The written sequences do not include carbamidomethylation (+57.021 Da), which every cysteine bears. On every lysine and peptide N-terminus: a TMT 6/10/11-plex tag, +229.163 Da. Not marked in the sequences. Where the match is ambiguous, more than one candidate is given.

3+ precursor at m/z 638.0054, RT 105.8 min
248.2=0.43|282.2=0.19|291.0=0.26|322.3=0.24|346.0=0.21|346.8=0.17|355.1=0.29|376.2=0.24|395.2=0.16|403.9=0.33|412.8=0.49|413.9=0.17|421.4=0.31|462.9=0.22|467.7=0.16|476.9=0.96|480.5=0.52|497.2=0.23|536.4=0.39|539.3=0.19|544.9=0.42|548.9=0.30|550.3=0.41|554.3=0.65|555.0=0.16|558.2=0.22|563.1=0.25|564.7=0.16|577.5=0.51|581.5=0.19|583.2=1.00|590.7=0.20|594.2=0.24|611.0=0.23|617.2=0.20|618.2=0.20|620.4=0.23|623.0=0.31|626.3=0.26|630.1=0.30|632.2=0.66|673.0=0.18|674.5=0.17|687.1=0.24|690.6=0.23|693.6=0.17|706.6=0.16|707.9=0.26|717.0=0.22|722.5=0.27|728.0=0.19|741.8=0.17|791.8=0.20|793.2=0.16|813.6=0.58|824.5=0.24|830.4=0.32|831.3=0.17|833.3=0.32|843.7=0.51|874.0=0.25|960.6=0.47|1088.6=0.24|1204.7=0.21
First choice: none found
Measured neutral mass: 1910.994 Da

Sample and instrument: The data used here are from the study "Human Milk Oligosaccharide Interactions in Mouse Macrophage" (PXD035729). organism=Mus musculus. Digest: trypsin. Peptide fragmentation: CID. Fragment masses are of low resolution, good to about 0.5 m/z.